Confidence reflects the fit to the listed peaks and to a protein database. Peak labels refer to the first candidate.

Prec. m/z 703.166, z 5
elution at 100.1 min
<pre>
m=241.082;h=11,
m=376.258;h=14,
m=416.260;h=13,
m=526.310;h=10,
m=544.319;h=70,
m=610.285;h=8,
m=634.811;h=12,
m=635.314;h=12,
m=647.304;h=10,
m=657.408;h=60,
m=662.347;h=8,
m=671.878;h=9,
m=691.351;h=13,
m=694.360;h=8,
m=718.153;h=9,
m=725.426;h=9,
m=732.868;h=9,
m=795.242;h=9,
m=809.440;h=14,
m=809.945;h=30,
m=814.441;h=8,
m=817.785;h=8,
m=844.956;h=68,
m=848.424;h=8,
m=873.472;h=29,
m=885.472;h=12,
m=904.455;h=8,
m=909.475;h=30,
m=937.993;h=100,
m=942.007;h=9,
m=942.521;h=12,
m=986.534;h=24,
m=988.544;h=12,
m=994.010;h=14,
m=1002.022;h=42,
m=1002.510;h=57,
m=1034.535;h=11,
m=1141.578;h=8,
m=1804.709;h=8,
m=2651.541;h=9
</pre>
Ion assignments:
mz,ion
416.260,y3+
544.319,y4+
657.408,y5+
873.472,y7+
1002.510,y8+
671.878,y11++
809.440,y13++
844.956,y14++
909.475,y15++
937.993,y16++
1002.022,y17++
634.811,b12++
691.351,b13++
526.310,y4-H2O+
635.314,b12++ isotope
Candidate: GLEEENAQLRGALQQGEAFQRALESELQQLR 0.90
Molecular formula: C148H243N47O52
Theoretical neutral mass: 3510.7815 Da
Share of listed intensity explained: 66%
Bond coverage: 13 of 30
Source protein: Pre-B-cell leukemia transcription factor-interacting protein 1 (PBXIP1, Q96AQ6)
Residues: 305-335
Species: Homo sapiens

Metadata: Taxonomy: Homo sapiens. The sample: strain: U2OS; treatment: hydroxyurea; time: 24 h; extract: His10-SUMO-2 conjugate purification (denaturing). Proteolysis was carried out with trypsin. Spectra were acquired by HCD fragmentation.